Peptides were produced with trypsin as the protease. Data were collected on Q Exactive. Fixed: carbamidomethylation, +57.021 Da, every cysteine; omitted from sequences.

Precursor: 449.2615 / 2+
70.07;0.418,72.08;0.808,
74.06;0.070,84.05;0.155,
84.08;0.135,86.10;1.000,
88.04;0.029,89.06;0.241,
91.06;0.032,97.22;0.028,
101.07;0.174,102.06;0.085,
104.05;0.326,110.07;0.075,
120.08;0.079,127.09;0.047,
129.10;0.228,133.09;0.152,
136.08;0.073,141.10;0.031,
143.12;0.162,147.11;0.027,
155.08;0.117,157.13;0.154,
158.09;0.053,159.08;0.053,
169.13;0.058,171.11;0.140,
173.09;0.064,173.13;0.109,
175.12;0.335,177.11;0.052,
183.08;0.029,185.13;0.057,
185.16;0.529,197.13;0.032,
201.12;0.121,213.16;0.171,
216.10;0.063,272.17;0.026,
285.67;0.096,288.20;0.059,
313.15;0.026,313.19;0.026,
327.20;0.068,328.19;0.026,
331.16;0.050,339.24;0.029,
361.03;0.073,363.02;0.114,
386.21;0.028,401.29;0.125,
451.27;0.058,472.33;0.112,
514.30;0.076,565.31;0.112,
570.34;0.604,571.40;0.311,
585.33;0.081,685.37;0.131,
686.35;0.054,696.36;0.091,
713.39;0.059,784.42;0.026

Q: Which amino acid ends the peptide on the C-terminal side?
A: The residue is arginine (R).

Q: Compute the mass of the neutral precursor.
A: The expression (m/z − 1.00728) × 2 evaluates to 896.508 Da.

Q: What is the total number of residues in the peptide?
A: The peptide is 8 residues long.

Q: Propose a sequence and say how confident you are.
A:
- LVDPQLGR: 95%

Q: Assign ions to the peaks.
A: {"y1": 175.12, "y5": 570.34, "y5++": 285.67, "y6": 685.37, "b2": 213.16, "b3": 328.19, "y1-NH3": 158.09, "a2": 185.16, "internal LG-CO": 143.12, "internal LG": 171.11, "immonium P": 70.07, "immonium V": 72.08, "immonium Q-NH3": 84.05, "immonium L/I": 86.10, "immonium D": 88.04, "immonium Q": 101.07}

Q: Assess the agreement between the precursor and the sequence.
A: The calculated value is m/z 449.2613, and the resulting error is +0.5 ppm.

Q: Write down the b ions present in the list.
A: b2 and b3.